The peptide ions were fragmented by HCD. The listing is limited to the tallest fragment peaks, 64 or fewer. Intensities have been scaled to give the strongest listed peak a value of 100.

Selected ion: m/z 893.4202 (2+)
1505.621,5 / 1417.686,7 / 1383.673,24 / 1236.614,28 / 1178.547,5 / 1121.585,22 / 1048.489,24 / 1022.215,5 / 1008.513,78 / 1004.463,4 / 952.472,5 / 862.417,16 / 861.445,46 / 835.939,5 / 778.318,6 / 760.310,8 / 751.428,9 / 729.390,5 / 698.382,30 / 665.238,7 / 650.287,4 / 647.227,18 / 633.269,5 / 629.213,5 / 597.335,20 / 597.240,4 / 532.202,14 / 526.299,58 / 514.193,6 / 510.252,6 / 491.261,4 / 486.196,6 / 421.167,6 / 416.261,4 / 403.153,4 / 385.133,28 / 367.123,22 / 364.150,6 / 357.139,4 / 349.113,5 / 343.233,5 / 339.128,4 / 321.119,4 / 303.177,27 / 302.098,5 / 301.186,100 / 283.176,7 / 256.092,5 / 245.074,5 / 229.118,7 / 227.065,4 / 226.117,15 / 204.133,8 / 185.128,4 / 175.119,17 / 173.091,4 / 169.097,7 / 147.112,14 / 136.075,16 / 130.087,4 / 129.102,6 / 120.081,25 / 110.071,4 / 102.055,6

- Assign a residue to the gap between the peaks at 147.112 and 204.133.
  The match is glycine (G): gap 57.021, residue mass 57.021.

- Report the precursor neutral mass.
  The calculation (m/z − 1.00728) × 2 returns 1784.826 Da.

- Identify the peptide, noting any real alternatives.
  - EDGTFDIFYTAPQPGK 99%

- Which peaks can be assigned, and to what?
  301.186 -> y3 | 1008.513 -> y9 | 526.299 -> y5 | 861.445 -> y8 | 698.382 -> y7 | 1236.614 -> y11 | 385.133 -> b4-H2O | 120.081 -> imm(F) | 1383.673 -> y12 | 1121.585 -> y10 | 597.335 -> y6 | 647.227 -> b6-H2O | 136.075 -> imm(Y) | 226.117 -> PQ internal | 147.112 -> y1 | 532.202 -> b5-H2O | 760.310 -> b7-H2O | 204.133 -> y2 | 283.176 -> y3-H2O | 229.118 -> DI internal | 169.097 -> AP internal | 665.238 -> b6 | 129.102 -> y1-H2O | 421.167 -> DGTF internal | 364.150 -> TFD internal | 778.318 -> b7 | 102.055 -> a1 | 245.074 -> b2 | 302.098 -> b3 | 130.087 -> y1-NH3 | 227.065 -> b2-H2O | 173.091 -> TA internal

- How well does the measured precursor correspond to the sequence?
  The calculated value is m/z 893.4201, and the resulting error is +0.1 ppm.

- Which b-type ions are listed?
  b2, b3, b6 and b7.

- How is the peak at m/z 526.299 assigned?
  The peak at m/z 526.299 is y5: the last 5 residues (PQPGK), charge 1+.

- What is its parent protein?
  Filamin-A (FLNA, P21333), residues 1704 to 1719.